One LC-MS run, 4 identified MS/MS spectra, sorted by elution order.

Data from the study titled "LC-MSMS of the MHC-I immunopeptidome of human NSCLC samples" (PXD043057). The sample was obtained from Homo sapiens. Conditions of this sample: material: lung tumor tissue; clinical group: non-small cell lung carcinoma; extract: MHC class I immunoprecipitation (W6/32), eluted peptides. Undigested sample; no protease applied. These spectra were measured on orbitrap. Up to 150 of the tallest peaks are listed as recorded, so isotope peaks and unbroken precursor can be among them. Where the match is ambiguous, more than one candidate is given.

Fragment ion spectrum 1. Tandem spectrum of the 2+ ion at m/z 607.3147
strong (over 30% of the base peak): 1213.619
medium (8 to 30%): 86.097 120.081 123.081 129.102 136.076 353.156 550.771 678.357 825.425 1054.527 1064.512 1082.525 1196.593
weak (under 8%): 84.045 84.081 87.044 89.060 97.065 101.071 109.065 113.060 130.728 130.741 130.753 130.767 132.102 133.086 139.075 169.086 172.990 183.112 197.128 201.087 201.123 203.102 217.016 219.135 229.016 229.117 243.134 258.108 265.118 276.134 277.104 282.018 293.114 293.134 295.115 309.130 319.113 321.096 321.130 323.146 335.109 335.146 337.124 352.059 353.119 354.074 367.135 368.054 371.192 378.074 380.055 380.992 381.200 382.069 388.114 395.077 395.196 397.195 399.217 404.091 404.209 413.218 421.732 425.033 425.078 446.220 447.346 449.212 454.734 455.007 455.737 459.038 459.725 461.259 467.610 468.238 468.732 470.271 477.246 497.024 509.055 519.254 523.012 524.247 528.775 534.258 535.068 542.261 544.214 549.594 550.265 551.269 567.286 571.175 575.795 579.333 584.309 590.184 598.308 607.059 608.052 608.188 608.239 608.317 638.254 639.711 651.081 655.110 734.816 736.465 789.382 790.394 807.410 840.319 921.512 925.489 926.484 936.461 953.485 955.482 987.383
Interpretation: YERTKFQEI [near certain]
Modified residues: none | Theoretical neutral mass: 1212.6139 Da | Explained intensity: 50% | Cleavages seen: 7 of 8 | From protein: T-complex protein 11-like protein 2 (TCP11L2, Q8N4U5) | Protein positions: 244-252 | Neutral mass: 1212.615 Da | Order taken from the database: Y1-E2
Fragment matches: 132.102 y1, 921.512 y7, 461.259 y7²⁺, 293.114 b2, 449.212 b3, 550.265 b4, 678.357 b5, 825.425 b6, 413.218 b6²⁺, 953.485 b7, 477.246 b7²⁺, 1082.525 b8, 243.134 y2-H2O, 371.192 y3-H2O, 807.410 b6-H2O, 404.209 b6-H2O²⁺, 936.461 b7-NH3, 468.238 b7-H2O²⁺, 468.732 b7-NH3²⁺, 1064.512 b8-H2O, 265.118 a2, 925.489 a7, 1054.527 a8, 598.308 parent-H2O²⁺, 1213.619 parent, 84.045 imm(E-H2O), 84.081 imm(K-NH3), 86.097 imm(L/I), 101.071 imm(Q), 120.081 imm(F), 136.076 imm(Y), 551.269 b4 iso1, 926.484 a7 iso1

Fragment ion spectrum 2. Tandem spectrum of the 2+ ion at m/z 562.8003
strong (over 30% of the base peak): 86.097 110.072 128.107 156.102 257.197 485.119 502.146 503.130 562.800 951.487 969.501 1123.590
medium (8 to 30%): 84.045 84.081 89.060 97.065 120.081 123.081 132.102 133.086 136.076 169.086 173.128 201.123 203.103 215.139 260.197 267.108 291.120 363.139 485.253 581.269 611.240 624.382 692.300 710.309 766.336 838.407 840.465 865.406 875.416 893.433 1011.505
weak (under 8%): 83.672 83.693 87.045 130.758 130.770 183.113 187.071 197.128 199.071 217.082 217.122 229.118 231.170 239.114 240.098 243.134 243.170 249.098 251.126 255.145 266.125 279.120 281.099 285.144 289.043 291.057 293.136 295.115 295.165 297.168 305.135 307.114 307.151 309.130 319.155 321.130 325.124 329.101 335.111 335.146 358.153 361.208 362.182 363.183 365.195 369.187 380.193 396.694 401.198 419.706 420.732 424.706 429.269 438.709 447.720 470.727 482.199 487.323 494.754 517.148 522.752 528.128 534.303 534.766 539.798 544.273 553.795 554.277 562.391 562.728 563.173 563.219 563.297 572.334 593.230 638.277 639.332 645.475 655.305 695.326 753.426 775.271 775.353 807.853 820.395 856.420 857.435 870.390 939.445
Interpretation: EIEEHNIKI [very likely]
Modified residues: none | Theoretical neutral mass: 1123.5873 Da | Explained intensity: 20% | Cleavages seen: 6 of 8 | From protein: Septin-2 (SEPTIN2, Q15019) | Protein positions: 202-210 | Neutral mass: 1123.586 Da | Order taken from the database: E1-I2, N6-I7
Fragment matches: 132.102 y1, 260.197 y2, 487.323 y4, 624.382 y5, 753.426 y6, 243.134 b2, 638.277 b5, 865.406 b7, 243.170 y2-NH3, 215.139 a2, 553.795 parent-H2O²⁺, 562.800 parent²⁺, 84.045 imm(E-H2O), 84.081 imm(K-NH3), 86.097 imm(L/I), 110.072 imm(H), 563.297 parent²⁺ iso1

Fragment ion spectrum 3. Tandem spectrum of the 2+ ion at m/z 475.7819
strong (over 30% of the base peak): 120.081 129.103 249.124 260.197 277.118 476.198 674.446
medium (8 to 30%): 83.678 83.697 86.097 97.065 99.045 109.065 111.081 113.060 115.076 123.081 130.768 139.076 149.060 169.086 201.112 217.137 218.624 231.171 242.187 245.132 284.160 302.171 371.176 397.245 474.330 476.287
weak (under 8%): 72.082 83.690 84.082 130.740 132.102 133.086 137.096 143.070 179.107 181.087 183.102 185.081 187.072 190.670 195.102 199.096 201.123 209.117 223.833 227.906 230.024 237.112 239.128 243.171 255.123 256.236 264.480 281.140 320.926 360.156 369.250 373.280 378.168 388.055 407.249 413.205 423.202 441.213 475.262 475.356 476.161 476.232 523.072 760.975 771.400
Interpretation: FETVTIKI [very likely]
Modified residues: none | Theoretical neutral mass: 949.5484 Da | Explained intensity: 40% | Cleavages seen: 5 of 7 | Neutral mass: 949.549 Da | Order taken from the database: F1-E2, V4-T5
Fragment matches: 132.102 y1, 260.197 y2, 373.280 y3, 674.446 y6, 277.118 b2, 378.168 b3, 242.187 y2-H2O, 243.171 y2-NH3, 360.156 b3-H2O, 249.124 a2, 201.123 int TV, 284.160 int TVT-H2O, 302.171 int TVT, 72.082 imm(V), 84.082 imm(K-NH3), 86.097 imm(L/I), 120.081 imm(F)

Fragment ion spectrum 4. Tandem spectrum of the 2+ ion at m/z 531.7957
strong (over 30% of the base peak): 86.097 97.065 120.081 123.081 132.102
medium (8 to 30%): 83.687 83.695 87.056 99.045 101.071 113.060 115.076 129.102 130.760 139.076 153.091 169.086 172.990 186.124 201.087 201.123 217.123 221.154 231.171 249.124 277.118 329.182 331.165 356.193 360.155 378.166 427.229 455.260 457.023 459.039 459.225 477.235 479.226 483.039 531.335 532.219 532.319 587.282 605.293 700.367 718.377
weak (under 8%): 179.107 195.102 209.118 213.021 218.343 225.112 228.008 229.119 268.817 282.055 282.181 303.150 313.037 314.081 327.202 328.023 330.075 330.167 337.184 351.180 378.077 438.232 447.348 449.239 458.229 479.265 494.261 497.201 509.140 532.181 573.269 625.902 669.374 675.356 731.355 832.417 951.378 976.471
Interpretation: FETVQINVI [near certain]
Modified residues: none | Theoretical neutral mass: 1061.5757 Da | Explained intensity: 43% | Cleavages seen: 7 of 8 | From protein: Cyclic AMP-dependent transcription factor ATF-6 beta (ATF6B, Q99941) | Protein positions: 144-152 | Neutral mass: 1061.577 Da | Order taken from the database: F1-E2
Fragment matches: 132.102 y1, 231.171 y2, 277.118 b2, 378.166 b3, 477.235 b4, 605.293 b5, 718.377 b6, 832.417 b7, 327.202 y3-H2O, 360.155 b3-H2O, 459.225 b4-H2O, 587.282 b5-H2O, 700.367 b6-H2O, 249.124 a2, 449.239 a4, 329.182 int TVQ, 330.167 int ETV, 356.193 int QIN, 455.260 int VQIN, 86.097 imm(L/I), 87.056 imm(N), 101.071 imm(Q), 120.081 imm(F)